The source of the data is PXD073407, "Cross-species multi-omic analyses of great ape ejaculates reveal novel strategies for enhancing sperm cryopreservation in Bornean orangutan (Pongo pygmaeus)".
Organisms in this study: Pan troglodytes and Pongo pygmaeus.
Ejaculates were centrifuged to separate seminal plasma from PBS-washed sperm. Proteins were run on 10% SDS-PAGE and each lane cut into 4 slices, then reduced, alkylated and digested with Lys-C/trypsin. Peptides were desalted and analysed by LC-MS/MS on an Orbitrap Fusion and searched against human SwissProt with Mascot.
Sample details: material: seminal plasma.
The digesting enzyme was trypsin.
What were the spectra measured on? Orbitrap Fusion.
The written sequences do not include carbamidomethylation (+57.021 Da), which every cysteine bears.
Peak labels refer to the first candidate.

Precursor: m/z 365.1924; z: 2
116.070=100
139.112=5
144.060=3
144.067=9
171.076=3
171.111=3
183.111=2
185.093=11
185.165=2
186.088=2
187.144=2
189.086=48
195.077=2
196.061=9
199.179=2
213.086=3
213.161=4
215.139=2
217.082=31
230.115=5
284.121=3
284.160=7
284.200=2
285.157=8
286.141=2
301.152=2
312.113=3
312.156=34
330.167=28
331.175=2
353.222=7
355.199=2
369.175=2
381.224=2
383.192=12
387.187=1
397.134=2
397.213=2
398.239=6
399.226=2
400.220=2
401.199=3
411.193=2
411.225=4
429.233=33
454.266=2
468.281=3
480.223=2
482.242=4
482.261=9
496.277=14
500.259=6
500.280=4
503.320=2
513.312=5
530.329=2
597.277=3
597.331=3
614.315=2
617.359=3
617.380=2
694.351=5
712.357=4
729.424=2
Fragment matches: {"116.070": "y1 +P", "230.115": "y2 +N", "301.152": "y3 +A", "400.220": "y4 +V", "513.312": "y5 +I", "217.082": "b2 +DT", "330.167": "b3 +I", "429.233": "b4 +V", "500.280": "b5 +A", "614.315": "b6 +N", "213.086": "y2-NH3", "284.121": "y3-NH3", "383.192": "y4-NH3", "496.277": "y5-NH3", "597.331": "y6-NH3", "312.156": "b3-H2O", "411.225": "b4-H2O", "482.261": "b5-H2O", "189.086": "a2", "185.165": "internal IV-CO", "186.088": "internal AN", "187.144": "internal TI-CO", "213.161": "internal IV", "215.139": "internal TI", "284.200": "internal IVA", "285.157": "internal VAN", "398.239": "internal IVAN"}
Interpretation: DTIVANP
Confidence: confident, 98%
Formula: C31H52N8O12 | Calculated monoisotopic mass: 728.3705 Da | Bond coverage: 5 of 6 | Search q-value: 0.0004 | Observed mass: 728.370 Da